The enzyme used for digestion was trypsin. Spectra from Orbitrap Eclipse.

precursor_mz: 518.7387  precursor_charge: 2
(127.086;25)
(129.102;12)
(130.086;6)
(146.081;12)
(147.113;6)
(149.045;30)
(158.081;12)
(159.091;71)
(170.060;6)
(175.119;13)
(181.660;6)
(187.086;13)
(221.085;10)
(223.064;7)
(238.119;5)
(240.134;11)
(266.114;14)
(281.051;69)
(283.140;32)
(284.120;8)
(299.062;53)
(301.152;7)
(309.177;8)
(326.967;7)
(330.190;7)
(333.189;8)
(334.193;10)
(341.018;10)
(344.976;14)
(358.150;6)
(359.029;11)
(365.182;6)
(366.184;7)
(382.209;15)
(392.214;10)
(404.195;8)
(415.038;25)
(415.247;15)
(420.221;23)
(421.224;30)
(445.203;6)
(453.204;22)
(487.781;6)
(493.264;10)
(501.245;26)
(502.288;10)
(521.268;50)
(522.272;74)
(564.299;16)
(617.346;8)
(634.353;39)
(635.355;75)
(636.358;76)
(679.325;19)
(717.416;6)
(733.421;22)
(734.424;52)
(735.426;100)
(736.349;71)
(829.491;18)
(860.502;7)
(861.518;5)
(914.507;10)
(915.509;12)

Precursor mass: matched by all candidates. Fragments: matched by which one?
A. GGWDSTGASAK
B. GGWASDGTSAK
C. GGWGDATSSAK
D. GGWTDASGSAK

C, GGWGDATSSAK. A count of matched b and y ions gives 2 for A, 2 for B, 7 for C and 2 for D.

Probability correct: 99%
Fragment assignments:
ion	m/z
y1	147.113
y4	392.214
y5	493.264
y6	564.299
y7	679.325
y8	736.349
b4	358.150
y1-H2O	129.102
y1-NH3	130.086
y9-NH3^2	453.204
W immonium	159.091